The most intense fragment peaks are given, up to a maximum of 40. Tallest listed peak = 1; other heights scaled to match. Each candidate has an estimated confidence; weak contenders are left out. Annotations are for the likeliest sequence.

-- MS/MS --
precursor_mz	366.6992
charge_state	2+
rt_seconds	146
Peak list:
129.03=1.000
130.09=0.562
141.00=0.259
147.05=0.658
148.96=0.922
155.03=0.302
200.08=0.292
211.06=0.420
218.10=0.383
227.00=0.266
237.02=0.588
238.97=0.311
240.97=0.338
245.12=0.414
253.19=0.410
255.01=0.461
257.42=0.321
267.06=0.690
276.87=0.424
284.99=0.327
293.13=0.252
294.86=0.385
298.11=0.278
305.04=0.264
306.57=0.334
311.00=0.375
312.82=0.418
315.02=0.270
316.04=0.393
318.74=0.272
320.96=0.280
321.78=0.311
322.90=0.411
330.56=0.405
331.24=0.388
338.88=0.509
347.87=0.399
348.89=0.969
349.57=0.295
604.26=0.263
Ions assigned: 147.05 = y1; 200.08 = y2-H2O; 218.10 = y2; 227.00 = b2-NH3; 245.12 = y5++; 293.13 = y6-H2O++; 331.24 = y3 or b3
Match: ENSALAK, probability 95%
Modified residues: none | Precursor mass error: +3.4 ppm | Share of listed intensity explained: 16% | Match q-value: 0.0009 | Neutral mass: 731.384 Da | Order taken from the database: E1-N2, S3-L5

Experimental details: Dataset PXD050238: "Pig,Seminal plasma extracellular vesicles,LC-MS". This one is from Sus scrofa domesticus. Proteomics of seminal plasma extracellular vesicles from boars with extremely high or low sperm motility, to find protein biomarkers related to sperm motility. Twelve boars were studied, six per motility group. The sample: strain: Yorkshire; material: seminal plasma extracellular vesicles; extract: ultracentrifugation-isolated vesicles, urea lysis, FASP trypsin digest. The proteins underwent trypsin digestion. Instrument: Orbitrap Fusion (fragmentation by HCD). The fragment scans are low resolution (about ±0.5 m/z).